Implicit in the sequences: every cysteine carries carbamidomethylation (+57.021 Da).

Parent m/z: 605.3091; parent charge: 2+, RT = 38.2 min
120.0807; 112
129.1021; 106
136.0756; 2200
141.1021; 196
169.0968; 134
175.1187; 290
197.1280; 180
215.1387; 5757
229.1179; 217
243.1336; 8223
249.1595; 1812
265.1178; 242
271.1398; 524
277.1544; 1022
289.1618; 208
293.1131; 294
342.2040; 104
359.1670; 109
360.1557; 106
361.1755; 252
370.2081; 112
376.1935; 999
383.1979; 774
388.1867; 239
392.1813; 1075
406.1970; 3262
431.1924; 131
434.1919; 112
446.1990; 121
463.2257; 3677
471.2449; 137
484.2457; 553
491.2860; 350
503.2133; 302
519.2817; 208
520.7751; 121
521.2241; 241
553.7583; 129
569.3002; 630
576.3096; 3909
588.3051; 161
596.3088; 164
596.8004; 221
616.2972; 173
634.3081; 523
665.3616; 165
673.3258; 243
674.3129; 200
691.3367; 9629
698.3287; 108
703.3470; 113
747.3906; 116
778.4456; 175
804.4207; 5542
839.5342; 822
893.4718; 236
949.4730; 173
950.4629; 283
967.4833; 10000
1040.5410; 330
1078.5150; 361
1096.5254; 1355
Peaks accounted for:
y1 +R: 175.12
y2 +N: 289.16
y3 +S: 376.19
y4 +S: 463.23
y5 +L: 576.31
y6 +D: 691.34
y7 +L: 804.42
y8 +Y: 967.48
y8 2+: 484.25
y9 +E: 1096.53
b2 +LE: 243.13
b3 +Y: 406.20
b4 +L: 519.28
b5 +D: 634.31
b6 +L: 747.39
y3-NH3: 359.17
y4-NH3: 446.20
y6-H2O: 673.33
y6-NH3: 674.31
y8-H2O: 949.47
y8-NH3: 950.46
y9-H2O: 1078.52
b3-H2O: 388.19
b5-H2O: 616.30
a2: 215.14
a4: 491.29
precursor-H2O 2+: 596.31
precursor-NH3 2+: 596.80
internal-LD: 229.12
internal-YL-CO: 249.16
internal-EY-CO: 265.12
internal-YL: 277.15
internal-EY: 293.11
internal-LDL: 342.20
internal-YLD: 392.18
internal-EYLD: 521.22
imm Y: 136.08
ID: LEYLDLSSNR (prob. 99%)
Calculated monoisotopic mass: 1208.6037 Da
Mass error: -0.1 ppm
Bond coverage: 9 of 9
Specificity: one end was not made by the enzyme
Order taken from the database: none

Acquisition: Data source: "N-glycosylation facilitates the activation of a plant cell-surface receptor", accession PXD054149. The material is from Arabidopsis thaliana. Enzymatic digestion was performed using trypsin. Instrument: Orbitrap Fusion Lumos (fragmentation by HCD).